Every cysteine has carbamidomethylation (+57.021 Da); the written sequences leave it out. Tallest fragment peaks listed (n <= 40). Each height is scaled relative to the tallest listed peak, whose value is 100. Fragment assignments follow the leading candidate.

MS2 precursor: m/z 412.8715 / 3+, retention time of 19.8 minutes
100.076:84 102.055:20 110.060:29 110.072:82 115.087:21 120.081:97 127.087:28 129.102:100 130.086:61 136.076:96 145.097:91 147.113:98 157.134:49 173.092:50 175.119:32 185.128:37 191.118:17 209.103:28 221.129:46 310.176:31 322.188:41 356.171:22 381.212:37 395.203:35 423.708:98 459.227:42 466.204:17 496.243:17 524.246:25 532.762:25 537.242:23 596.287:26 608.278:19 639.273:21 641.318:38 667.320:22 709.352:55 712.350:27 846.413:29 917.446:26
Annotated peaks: 147.113 y1+ +K; 310.176 y2+ +Y; 381.212 y3+ +A; 496.243 y4+ +D; 709.352 y6+ +NV; 846.413 y7+ +H; 423.708 y7++; 917.446 y8+ +A; 459.227 y8++; 532.762 y9++ +F; 173.092 b2+ +AT; 129.102 y1-H2O+; 130.086 y1-NH3+; 524.246 y9-NH3++; 537.242 b10-NH3++; 145.097 a2+; 209.103 internal AH; 356.171 internal FAH; 466.204 internal HNVD; 110.072 immonium H; 120.081 immonium F; 136.076 immonium Y
Interpretation: ATFAHNVDAYK (99%)
Modifications: none; Molecular formula: C56H81N15O17; Precursor error: -0.7 ppm; Share of listed intensity explained: 66%; Cleavages seen: 8 of 10; From protein: Trans-acting enoyl reductase (Rv2953, P9WGV5); Protein positions: 354-364

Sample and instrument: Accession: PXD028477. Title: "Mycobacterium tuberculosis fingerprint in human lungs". Species listed for the study: Homo sapiens and Mycobacterium tuberculosis H37Rv. Recorded for this sample: material: exhaled breath condensate; extract: total protein, trypsin digest. Protein cleavage by trypsin. Instrument = Q Exactive HF-X.